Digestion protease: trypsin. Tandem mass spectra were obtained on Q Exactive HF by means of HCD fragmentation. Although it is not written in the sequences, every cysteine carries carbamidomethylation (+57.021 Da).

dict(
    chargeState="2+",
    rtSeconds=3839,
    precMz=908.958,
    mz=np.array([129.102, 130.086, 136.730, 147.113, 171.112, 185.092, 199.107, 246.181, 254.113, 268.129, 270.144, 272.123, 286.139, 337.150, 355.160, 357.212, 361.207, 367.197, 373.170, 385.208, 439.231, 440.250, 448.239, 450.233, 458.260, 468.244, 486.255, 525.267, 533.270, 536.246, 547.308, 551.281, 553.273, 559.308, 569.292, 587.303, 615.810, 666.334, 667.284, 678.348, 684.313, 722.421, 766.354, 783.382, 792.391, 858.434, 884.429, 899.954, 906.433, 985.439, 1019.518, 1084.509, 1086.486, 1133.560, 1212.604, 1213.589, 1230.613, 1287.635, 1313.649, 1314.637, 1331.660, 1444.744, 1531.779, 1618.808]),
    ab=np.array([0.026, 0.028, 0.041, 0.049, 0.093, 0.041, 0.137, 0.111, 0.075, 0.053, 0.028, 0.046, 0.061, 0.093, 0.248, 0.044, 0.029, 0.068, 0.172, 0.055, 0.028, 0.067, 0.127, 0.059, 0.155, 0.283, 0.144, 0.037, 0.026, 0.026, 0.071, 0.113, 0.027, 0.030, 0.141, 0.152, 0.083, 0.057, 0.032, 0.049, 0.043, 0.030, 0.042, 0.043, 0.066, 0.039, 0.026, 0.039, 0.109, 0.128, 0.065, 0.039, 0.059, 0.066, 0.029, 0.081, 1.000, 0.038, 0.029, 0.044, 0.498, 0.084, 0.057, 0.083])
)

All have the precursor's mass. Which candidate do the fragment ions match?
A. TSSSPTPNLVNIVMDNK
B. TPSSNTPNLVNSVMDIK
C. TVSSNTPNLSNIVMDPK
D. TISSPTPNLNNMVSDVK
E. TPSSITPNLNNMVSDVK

E - TPSSITPNLNNMVSDVK. Tally of matched b and y ions: 2 for A, 9 for B, 2 for C, 17 for D and 23 for E.

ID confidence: 99%
Fragment annotation: 1230.613 -> y(11) | 1331.660 -> y(12) | 468.244 -> b(5)-H2O | 355.160 -> b(4)-H2O | 373.170 -> b(4) | 458.260 -> a(5) | 587.303 -> b(6) | 486.255 -> b(5) | 569.292 -> b(6)-H2O | 199.107 -> b(2) | 448.239 -> y(4) | 246.181 -> y(2) | 906.433 -> y(8) | 171.112 -> a(2) | 1444.744 -> y(13) | 615.810 -> y(11)(2+) | 1618.808 -> y(15) | 1213.589 -> y(11)-NH3 | 254.113 -> internal PSS-H2O | 547.308 -> y(5) | 792.391 -> y(7) | 1133.560 -> y(10) | 1019.518 -> y(9) | 286.139 -> b(3) | 666.334 -> y(12)(2+) | 1531.779 -> y(14) | 385.208 -> internal PSSI | 268.129 -> b(3)-H2O | 147.113 -> y(1) | 678.348 -> y(6) | 272.123 -> internal PSS | 1314.637 -> y(12)-NH3 | 684.313 -> internal PNLNNM | 185.092 -> internal PS | 858.434 -> y(16)(2+) | 899.954 -> parent-H2O(2+) | 559.308 -> a(6) | 1313.649 -> y(12)-H2O | 361.207 -> y(3) | 1212.604 -> y(11)-H2O | 130.086 -> y(1)-NH3 | 439.231 -> internal PNLN | 553.273 -> internal PNLNN | 129.102 -> y(1)-H2O